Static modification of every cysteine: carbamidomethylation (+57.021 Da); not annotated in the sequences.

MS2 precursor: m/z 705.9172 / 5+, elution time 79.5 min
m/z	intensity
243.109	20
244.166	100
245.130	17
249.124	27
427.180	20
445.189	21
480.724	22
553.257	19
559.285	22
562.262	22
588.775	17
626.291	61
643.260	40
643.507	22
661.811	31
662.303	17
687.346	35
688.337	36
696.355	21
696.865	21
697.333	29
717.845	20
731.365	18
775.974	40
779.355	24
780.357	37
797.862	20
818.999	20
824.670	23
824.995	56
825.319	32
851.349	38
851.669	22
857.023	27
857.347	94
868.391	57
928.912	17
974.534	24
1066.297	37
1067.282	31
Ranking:
#1 NQADRPADPGTAGAAEFDFCGCGWPHHM[+15.9949]LVPK, 90%
Chemical formula: C152H221N45O47S3
Precursor error: +1.3 ppm
Intensity explained: 36%
Bond coverage: 11 of 31
Precursor neutral mass: 3524.550 Da
Identified fragments: 243.109 b2 | 244.166 y2 | 553.257 b11-18(2+) | 562.262 b11(2+) | 588.775 b12-18(2+) | 626.291 b13(2+) | 661.811 b14(2+) | 697.333 b15(2+) | 717.845 y12(2+) | 731.365 internal PHHM[+15.9949]LV | 797.862 y13(2+) | 868.391 b8 | 928.912 y15(2+) | 974.534 y8

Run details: The analysed material came from Bombyx mori. Sample details: material: whole animal; time: pupa, day 3 post-pupation; stage: pupa. Digestion enzyme: trypsin. Run on Orbitrap Exploris 480, fragmented with HCD.